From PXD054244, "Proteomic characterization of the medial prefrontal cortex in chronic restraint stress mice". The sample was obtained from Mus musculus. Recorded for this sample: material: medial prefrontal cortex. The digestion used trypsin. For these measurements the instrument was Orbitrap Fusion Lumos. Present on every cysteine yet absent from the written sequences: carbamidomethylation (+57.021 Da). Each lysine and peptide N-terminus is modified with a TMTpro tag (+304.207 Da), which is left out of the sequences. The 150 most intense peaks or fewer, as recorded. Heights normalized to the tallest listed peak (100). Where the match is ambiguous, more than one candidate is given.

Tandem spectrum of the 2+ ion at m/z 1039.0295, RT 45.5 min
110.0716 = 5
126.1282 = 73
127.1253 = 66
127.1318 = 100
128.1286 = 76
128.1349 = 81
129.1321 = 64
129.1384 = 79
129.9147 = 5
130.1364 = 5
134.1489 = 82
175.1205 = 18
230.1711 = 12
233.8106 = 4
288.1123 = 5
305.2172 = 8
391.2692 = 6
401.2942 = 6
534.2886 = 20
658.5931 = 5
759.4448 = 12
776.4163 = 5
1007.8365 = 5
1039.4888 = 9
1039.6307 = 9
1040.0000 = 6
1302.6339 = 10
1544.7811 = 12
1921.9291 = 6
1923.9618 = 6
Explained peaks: 126.1282 -> reporter, 127.1253 -> reporter, 127.1318 -> reporter, 128.1286 -> reporter, 128.1349 -> reporter, 129.1321 -> reporter, 129.1384 -> reporter, 130.1364 -> reporter, 134.1489 -> reporter, 175.1205 -> y1, 305.2172 -> whole tag, 391.2692 -> a1, 401.2942 -> y3, 534.2886 -> b2, 759.4448 -> y6, 776.4163 -> b4
Call: NDIEYYSETQELLR - probable
Error: +5.2 ppm
Intensity explained: 88%
Bonds covered: 5 of 13
Protein match: Ubiquitin carboxyl-terminal hydrolase CYLD (Cyld, Q80TQ2)
Protein positions: 624-637
Taxon: Mus musculus
Order taken from the database: N1-D2, I3-E4, Y5-E8, T9-E11